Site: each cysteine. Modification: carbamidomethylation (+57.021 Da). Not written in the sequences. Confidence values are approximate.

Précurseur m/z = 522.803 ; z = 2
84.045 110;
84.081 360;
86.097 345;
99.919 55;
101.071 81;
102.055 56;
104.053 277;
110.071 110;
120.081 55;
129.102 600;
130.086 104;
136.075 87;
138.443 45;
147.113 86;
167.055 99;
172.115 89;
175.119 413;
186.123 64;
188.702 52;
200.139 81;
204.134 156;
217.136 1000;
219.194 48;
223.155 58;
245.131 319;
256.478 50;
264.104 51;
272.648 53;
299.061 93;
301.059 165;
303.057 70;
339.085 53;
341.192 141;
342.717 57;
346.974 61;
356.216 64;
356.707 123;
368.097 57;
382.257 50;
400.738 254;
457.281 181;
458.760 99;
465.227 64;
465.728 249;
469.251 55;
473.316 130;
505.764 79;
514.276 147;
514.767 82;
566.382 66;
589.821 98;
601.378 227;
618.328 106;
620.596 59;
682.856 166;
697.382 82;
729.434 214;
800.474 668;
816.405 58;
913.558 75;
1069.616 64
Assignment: MLAQQAVKR, probability 99%
Modified residues: none; Molecular formula: C44H81N15O12S; Calculated mass: 1043.5910 Da; Matched intensity: 53%; Bonds covered: 6 of 8; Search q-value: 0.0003; Protein: Dolichyl-diphosphooligosaccharide--protein glycosyltransferase subunit 2 (RPN2, P04844); Position in protein: 620-628; Measured neutral mass: 1043.591 Da; Order not fixed by the main ion series: A6-K8
Matched peaks:
- 217.136: a2
- 800.474: y7
- 175.119: y1
- 84.081: Imm-K-NH3
- 86.097: Imm-L/I
- 245.131: b2
- 104.053: Imm-M
- 400.738: y7++
- 601.378: y5
- 729.434: y6
- 457.281: y8++
- 473.316: y4
- 356.707: y6-NH3++
- 84.045: Imm-Q-NH3
- 101.071: Imm-Q
- 913.558: y8

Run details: The study covers Homo sapiens and Mus musculus. Proteolytic enzyme: trypsin. Acquisition was done on Q Exactive.